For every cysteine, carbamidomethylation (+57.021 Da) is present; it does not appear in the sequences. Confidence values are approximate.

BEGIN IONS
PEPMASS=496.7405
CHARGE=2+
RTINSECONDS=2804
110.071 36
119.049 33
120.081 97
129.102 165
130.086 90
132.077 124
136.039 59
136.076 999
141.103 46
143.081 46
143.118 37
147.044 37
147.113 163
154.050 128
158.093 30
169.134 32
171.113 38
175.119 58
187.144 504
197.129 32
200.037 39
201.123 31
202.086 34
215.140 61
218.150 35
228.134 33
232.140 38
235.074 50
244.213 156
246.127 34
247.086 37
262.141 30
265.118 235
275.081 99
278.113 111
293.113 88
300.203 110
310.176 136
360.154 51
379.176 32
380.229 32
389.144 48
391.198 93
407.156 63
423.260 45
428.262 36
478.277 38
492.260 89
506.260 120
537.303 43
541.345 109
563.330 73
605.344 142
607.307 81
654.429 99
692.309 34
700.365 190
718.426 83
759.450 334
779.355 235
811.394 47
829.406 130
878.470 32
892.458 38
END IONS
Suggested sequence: YEYNLYK
Posterior probability: 99%
Alternatives: none found
Mods: none
Molecular formula: C48H65N9O14
Error: +1.4 ppm
Explained intensity: 39%
Protein match: non-specific serine/threonine protein kinase (EHI_151950, C4LSN4)
Residues: 53-59
Protein's organism: Entamoeba histolytica
Order not shown by the fragments: none
Assignments: 129.102 y1-H2O, 130.086 y1-NH3, 136.076 Imm-Y, 147.113 y1, 265.118 a2, 293.113 b2, 310.176 y2, 389.144 internal EYN-H2O, 391.198 internal YNL, 407.156 internal EYN, 423.260 y3, 537.303 y4, 700.365 y5, 811.394 y6-H2O, 829.406 y6

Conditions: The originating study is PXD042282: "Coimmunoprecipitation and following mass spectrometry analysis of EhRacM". The sample was taken from Entamoeba histolytica HM-1:IMSS. Digestion was done with trypsin. Instrument of acquisition: Orbitrap Fusion Lumos.